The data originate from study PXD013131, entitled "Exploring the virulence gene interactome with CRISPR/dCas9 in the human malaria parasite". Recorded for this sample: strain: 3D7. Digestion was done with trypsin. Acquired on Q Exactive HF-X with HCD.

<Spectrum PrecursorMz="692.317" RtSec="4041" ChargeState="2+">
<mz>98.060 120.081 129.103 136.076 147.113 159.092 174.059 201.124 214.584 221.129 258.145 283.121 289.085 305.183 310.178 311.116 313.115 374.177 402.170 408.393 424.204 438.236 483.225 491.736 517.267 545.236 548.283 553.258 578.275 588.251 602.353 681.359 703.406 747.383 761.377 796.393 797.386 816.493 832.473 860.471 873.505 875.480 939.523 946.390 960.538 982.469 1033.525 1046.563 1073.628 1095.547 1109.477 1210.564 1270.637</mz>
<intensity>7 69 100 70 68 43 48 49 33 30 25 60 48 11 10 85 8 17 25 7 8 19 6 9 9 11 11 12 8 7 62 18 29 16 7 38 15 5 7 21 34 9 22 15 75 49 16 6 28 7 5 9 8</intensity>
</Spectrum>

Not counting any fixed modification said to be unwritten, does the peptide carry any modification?
Yes; acetylation on the N-terminus.

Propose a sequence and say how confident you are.
- [Acetyl]-MDLWDKDYQK [0.99]

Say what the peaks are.
y1 = 147.113, y3 = 438.236, y4 = 553.258, y5 = 681.359, y6 = 796.393, y7 = 982.469, y7(2+) = 491.736, y8 = 1095.547, y8(2+) = 548.283, y9 = 1210.564, b1 = 174.059, b2 = 289.085, b3 = 402.170, b4 = 588.251, b7 = 946.390, b8 = 1109.477, y1-H2O = 129.103, y2-NH3 = 258.145, y7-NH3(2+) = 483.225, a3 = 374.177, internal-WDKD = 545.236, immonium Y = 136.076, immonium W = 159.092